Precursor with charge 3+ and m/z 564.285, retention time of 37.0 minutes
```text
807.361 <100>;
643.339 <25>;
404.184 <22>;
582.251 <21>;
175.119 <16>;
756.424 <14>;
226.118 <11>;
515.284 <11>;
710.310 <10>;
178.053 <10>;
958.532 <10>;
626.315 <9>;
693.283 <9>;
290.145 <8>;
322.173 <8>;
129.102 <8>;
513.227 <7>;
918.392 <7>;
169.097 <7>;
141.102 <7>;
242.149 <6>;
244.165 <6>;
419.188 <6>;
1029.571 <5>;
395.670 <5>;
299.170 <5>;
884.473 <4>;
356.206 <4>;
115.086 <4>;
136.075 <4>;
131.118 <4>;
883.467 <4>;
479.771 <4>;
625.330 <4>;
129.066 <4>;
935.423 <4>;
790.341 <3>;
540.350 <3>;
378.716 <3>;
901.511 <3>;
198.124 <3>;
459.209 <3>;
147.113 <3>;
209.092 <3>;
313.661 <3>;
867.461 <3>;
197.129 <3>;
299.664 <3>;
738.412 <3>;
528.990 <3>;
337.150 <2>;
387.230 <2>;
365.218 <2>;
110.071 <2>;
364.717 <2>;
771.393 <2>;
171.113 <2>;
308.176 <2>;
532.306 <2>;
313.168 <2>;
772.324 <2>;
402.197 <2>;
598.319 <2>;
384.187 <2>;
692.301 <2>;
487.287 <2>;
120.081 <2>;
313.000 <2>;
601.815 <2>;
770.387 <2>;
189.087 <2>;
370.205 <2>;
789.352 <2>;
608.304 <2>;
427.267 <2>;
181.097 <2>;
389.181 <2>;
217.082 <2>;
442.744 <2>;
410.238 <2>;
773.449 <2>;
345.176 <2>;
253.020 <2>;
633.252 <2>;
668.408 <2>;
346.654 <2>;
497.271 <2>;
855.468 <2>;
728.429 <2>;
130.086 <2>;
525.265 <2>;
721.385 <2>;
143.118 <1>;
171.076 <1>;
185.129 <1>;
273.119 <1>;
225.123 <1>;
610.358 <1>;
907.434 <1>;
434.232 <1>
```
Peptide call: TDKGLQLQPQYEDR (0.99)
PTMs: none
Monoisotopic mass: 1689.8322 Da
Cleavages seen: 12 of 13
Neutral mass: 1689.833 Da
Stretches of unproven order: T1-D2
Peak labels: 807.361 y6, 643.339 b6, 404.184 y6(2+), 582.251 y4, 175.119 y1, 756.424 b7, 226.118 QP internal, 515.284 b5, 710.310 y5, 626.315 b6-17, 693.283 y5-17, 290.145 y2, 322.173 b6(2+), 918.392 y7-17, 242.149 LQ internal, 419.188 y3, 395.670 y6-17(2+), 299.170 GLQ internal, 884.473 b8, 136.075 Y immonium, 625.330 b6-18, 935.423 y7, 790.341 y6-17, 378.716 b7(2+), 198.124 QP-28 internal, 459.209 y7-18(2+), 313.661 b6-17(2+), 867.461 b8-17, 738.412 b7-18, 171.113 GL internal, 313.168 b6-18(2+), 402.197 b4, 384.187 b4-18, 692.301 y5-18, 487.287 a5, 189.087 a2, 370.205 b7-17(2+), 789.352 y6-18, 427.267 KGLQ internal, 389.181 PQY internal, 217.082 b2, 442.744 b8(2+), 345.176 b3, 633.252 PQYED internal, 346.654 y5-18(2+), 497.271 b5-18, 728.429 a7, 143.118 GL-28 internal, 273.119 y2-17, 434.232 b8-17(2+)

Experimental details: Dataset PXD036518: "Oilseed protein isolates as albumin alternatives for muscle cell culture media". Recorded for this sample: organism: Brassica napus; material: rapeseed protein isolate; extract: alkaline extraction, acid precipitation, soluble at pH 7.2, ultrafiltration 3 kDa. Proteins were digested with trypsin. Instrument and fragmentation method: Orbitrap Exploris 480, HCD.